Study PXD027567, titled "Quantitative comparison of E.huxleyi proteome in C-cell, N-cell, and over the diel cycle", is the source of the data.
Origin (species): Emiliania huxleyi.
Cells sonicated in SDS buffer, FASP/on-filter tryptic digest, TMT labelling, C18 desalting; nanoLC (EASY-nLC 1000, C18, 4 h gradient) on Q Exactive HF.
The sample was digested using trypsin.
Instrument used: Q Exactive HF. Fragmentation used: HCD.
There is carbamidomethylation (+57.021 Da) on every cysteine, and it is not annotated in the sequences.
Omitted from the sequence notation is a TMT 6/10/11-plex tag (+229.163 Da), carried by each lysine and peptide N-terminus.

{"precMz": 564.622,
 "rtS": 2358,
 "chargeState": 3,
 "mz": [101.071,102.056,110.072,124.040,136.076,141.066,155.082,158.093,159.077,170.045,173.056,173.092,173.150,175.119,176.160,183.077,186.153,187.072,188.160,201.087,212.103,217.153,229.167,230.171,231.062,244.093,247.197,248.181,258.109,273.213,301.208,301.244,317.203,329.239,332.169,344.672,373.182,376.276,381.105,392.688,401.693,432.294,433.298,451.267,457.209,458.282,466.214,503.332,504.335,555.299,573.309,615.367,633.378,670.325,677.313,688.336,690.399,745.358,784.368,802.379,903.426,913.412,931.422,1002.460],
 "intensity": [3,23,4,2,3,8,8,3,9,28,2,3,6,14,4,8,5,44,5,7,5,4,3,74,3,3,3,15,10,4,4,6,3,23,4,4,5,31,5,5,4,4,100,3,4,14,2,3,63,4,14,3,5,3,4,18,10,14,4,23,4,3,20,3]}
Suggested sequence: VEDDGGEAGEAGK
Estimated confidence: 0.99
Modified residues: only the fixed ones; Elemental formula: C64[13C]8H116N16[15N]2O28; Share of listed intensity explained: 76%; Cleavages seen: 12 of 12; Measured neutral mass: 1690.844 Da
Peak annotations:
376.276,y_1
433.298,y_2
217.153,y_2++
504.335,y_3
633.378,y_4
690.399,y_5
329.239,b_1
458.282,b_2
573.309,b_3
688.336,b_4
745.358,b_5
802.379,b_6
931.422,b_7
1002.460,b_8
615.367,y_4-H2O
555.299,b_3-H2O
670.325,b_4-H2O
784.368,b_6-H2O
913.412,b_7-H2O
301.244,a_1
903.426,a_7
159.077,int(GE-CO)
173.056,int(DG)
173.092,int(EA-CO)
183.077,int(EA-H2O)
187.072,int(GE)
201.087,int(EA)
231.062,int(DD)
244.093,int(GGE)
258.109,int(GEA)
102.056,Imm-E
230.171,tag ion